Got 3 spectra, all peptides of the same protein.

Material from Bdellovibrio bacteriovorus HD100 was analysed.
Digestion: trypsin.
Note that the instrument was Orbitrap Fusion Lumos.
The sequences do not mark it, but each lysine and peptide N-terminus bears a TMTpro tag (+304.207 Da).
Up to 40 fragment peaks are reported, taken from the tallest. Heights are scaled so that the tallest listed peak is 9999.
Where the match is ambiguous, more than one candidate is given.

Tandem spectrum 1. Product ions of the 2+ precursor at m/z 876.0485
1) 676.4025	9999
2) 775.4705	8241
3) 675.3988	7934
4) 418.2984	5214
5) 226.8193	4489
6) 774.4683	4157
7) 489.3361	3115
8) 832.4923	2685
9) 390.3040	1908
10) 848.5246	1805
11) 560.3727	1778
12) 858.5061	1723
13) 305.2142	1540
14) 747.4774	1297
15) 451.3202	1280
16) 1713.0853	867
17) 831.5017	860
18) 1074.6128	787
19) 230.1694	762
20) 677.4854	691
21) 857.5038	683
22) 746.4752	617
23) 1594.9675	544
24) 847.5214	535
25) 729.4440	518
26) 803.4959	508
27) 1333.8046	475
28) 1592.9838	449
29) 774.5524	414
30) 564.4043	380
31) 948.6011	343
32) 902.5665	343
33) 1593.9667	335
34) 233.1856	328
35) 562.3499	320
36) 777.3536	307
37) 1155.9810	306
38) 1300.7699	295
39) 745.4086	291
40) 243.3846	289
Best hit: ISGLQVGDLLK
Confidence in the match: 0.99
Fragment ions:
1) 676.4025	9999 "unassigned"
2) 775.4705	8241 "unassigned"
3) 675.3988	7934 "unassigned"
4) 418.2984	5214 "b1"
5) 226.8193	4489 "unassigned"
6) 774.4683	4157 "unassigned"
7) 489.3361	3115 "unassigned"
8) 832.4923	2685 "unassigned"
9) 390.3040	1908 "a1"
10) 848.5246	1805 "unassigned"
11) 560.3727	1778 "unassigned"
12) 858.5061	1723 "unassigned"
13) 305.2142	1540 "whole tag"
14) 747.4774	1297 "unassigned"
15) 451.3202	1280 "y1"
16) 1713.0853	867 "unassigned"
17) 831.5017	860 "unassigned"
18) 1074.6128	787 "b8"
19) 230.1694	762 "unassigned"
20) 677.4854	691 "y3"
21) 857.5038	683 "unassigned"
22) 746.4752	617 "unassigned"
23) 1594.9675	544 "unassigned"
24) 847.5214	535 "unassigned"
25) 729.4440	518 "unassigned"
26) 803.4959	508 "b5"
27) 1333.8046	475 "y10"
28) 1592.9838	449 "unassigned"
29) 774.5524	414 "unassigned"
30) 564.4043	380 "y2"
31) 948.6011	343 "y6"
32) 902.5665	343 "b6"
33) 1593.9667	335 "unassigned"
34) 233.1856	328 "unassigned"
35) 562.3499	320 "b3"
36) 777.3536	307 "unassigned"
37) 1155.9810	306 "unassigned"
38) 1300.7699	295 "b10"
39) 745.4086	291 "unassigned"
40) 243.3846	289 "unassigned"

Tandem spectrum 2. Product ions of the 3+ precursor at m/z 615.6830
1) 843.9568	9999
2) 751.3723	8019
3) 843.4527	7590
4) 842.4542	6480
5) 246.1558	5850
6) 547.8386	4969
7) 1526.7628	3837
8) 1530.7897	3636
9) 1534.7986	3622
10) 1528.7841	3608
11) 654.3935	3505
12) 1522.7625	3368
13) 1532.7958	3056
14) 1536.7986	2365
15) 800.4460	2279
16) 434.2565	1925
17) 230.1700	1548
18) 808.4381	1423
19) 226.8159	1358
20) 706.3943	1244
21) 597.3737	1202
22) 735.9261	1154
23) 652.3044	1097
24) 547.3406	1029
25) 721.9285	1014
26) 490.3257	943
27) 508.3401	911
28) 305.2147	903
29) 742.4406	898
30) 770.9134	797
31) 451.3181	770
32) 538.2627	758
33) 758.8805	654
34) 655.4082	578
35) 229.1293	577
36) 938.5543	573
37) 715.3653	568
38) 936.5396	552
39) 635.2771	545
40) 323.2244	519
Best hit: EIKDVNYEAR
Confidence in the match: 0.99
Fragment ions:
1) 843.9568	9999 "unassigned"
2) 751.3723	8019 "y6"
3) 843.4527	7590 "unassigned"
4) 842.4542	6480 "unassigned"
5) 246.1558	5850 "y2"
6) 547.8386	4969 "b4^2"
7) 1526.7628	3837 "unassigned"
8) 1530.7897	3636 "unassigned"
9) 1534.7986	3622 "unassigned"
10) 1528.7841	3608 "unassigned"
11) 654.3935	3505 "b6^2"
12) 1522.7625	3368 "unassigned"
13) 1532.7958	3056 "unassigned"
14) 1536.7986	2365 "unassigned"
15) 800.4460	2279 "b8^2"
16) 434.2565	1925 "b1"
17) 230.1700	1548 "unassigned"
18) 808.4381	1423 "unassigned"
19) 226.8159	1358 "unassigned"
20) 706.3943	1244 "y9^2"
21) 597.3737	1202 "b5^2"
22) 735.9261	1154 "b7^2"
23) 652.3044	1097 "y5"
24) 547.3406	1029 "b2"
25) 721.9285	1014 "unassigned"
26) 490.3257	943 "b3^2"
27) 508.3401	911 "unassigned"
28) 305.2147	903 "whole tag"
29) 742.4406	898 "unassigned"
30) 770.9134	797 "unassigned"
31) 451.3181	770 "unassigned"
32) 538.2627	758 "y4"
33) 758.8805	654 "unassigned"
34) 655.4082	578 "unassigned"
35) 229.1293	577 "y2-17"
36) 938.5543	573 "unassigned"
37) 715.3653	568 "unassigned"
38) 936.5396	552 "unassigned"
39) 635.2771	545 "y5-17"
40) 323.2244	519 "unassigned"

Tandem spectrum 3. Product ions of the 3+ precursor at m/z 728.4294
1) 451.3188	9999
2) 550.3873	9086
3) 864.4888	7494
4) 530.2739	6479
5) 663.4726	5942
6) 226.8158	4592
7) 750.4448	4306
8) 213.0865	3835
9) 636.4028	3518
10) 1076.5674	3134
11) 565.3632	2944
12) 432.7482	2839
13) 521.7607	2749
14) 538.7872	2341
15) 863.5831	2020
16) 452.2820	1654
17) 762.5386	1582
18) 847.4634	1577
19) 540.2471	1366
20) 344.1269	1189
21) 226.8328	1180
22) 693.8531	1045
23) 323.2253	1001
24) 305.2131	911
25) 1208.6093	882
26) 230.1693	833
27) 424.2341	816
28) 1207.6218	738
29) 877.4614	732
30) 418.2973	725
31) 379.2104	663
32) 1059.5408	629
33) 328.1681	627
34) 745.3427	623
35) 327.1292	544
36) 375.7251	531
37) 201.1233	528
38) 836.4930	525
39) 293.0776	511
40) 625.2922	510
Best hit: FLANNPDMITVLVK
Confidence in the match: 0.99
Fragment ions:
1) 451.3188	9999 "y1"
2) 550.3873	9086 "y2"
3) 864.4888	7494 "b5"
4) 530.2739	6479 "unassigned"
5) 663.4726	5942 "y3"
6) 226.8158	4592 "unassigned"
7) 750.4448	4306 "b4"
8) 213.0865	3835 "int(PD)"
9) 636.4028	3518 "b3"
10) 1076.5674	3134 "b7"
11) 565.3632	2944 "b2"
12) 432.7482	2839 "unassigned"
13) 521.7607	2749 "unassigned"
14) 538.7872	2341 "unassigned"
15) 863.5831	2020 "y5"
16) 452.2820	1654 "b1"
17) 762.5386	1582 "y4"
18) 847.4634	1577 "b5-17"
19) 540.2471	1366 "unassigned"
20) 344.1269	1189 "int(PDM)"
21) 226.8328	1180 "unassigned"
22) 693.8531	1045 "unassigned"
23) 323.2253	1001 "unassigned"
24) 305.2131	911 "whole tag"
25) 1208.6093	882 "unassigned"
26) 230.1693	833 "unassigned"
27) 424.2341	816 "unassigned"
28) 1207.6218	738 "unassigned"
29) 877.4614	732 "unassigned"
30) 418.2973	725 "unassigned"
31) 379.2104	663 "unassigned"
32) 1059.5408	629 "b7-17"
33) 328.1681	627 "unassigned"
34) 745.3427	623 "unassigned"
35) 327.1292	544 "int(NPD)"
36) 375.7251	531 "unassigned"
37) 201.1233	528 "int(TV)"
38) 836.4930	525 "a5"
39) 293.0776	511 "unassigned"
40) 625.2922	510 "unassigned"

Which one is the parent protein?
Flagellar assembly protein T C-terminal domain-containing protein (Bd2076, Q6MLD6).

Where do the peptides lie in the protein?
EIKDVNYEAR (30-39), FLANNPDMITVLVK (190-203), ISGLQVGDLLK (241-251).

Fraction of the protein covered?
35 of 309 amino acid residues (11%).